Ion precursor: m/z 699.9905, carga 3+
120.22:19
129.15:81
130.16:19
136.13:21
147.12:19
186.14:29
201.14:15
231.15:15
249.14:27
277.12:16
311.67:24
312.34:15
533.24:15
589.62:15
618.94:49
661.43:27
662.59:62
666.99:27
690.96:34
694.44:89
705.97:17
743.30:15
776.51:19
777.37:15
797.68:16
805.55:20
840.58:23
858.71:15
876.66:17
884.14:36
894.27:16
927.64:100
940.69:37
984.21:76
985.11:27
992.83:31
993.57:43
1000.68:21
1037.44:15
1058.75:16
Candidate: QFRTEMEDLMS(-h2o)SKDDVGK (0.15) or QFRTEMEDLMSS(-h2o)KDDVGK (0.15)
Precursor neutral mass: 2096.950 Da
What each peak is for the leading candidate: 694.44 [parent-H2O+++], 129.15 [y1-H2O], 662.59 [b5], 186.14 [y2-H2O], 666.99 [b11-H2O++], 661.43 [y6], 776.51 [b6-NH3], 120.22 [immonium F], 147.12 [y1], 1037.44 [b8], 533.24 [y5 or b4]

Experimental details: The material is from Mus musculus. Experimental condition: strain: TX1072 female embryonic stem cell line or derived clone; material: embryonic stem cell nuclear extract; extract: anti-FLAG immunoprecipitation, on-bead digest. The sample was digested using trypsin. The spectra come from Orbitrap Fusion, and fragmentation was by HCD. Expect fragment mass errors of up to 0.5 m/z.